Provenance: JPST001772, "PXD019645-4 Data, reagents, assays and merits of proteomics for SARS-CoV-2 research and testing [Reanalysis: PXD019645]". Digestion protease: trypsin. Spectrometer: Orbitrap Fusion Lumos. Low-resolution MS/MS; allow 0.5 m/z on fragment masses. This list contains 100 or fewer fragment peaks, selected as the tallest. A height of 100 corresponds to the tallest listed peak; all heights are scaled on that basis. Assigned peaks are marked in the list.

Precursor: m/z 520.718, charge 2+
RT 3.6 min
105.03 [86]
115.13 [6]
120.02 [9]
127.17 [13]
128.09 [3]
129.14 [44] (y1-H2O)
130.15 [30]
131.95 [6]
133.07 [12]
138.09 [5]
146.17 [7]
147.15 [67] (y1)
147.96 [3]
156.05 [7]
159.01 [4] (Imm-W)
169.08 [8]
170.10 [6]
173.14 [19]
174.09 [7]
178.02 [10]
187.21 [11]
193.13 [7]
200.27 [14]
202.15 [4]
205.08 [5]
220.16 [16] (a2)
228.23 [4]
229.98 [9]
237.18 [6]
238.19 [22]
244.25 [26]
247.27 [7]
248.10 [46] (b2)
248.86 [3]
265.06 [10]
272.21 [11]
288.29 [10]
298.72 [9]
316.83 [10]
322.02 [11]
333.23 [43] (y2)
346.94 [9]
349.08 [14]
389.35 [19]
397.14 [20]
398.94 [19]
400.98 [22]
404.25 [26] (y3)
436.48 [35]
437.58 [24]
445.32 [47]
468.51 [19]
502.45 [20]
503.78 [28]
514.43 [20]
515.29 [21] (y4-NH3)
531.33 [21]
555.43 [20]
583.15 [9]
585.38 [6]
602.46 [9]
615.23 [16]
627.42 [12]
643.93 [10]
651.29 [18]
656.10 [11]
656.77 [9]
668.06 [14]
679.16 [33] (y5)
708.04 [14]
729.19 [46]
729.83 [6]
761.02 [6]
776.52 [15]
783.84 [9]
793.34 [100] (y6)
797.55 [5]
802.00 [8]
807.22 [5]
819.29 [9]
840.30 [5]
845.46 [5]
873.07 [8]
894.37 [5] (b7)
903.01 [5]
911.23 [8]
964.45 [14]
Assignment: SC(+57.02)NM(+15.99)QAWK (confidence 0.95)
Mods: carbamidomethylation on C2 and oxidation on M4
Calculated mass: 1039.4215 Da
Backbone bonds with an ion: 5 of 7
Measured neutral mass: 1039.421 Da
Stretches of unproven order: S1-C2, M4-Q5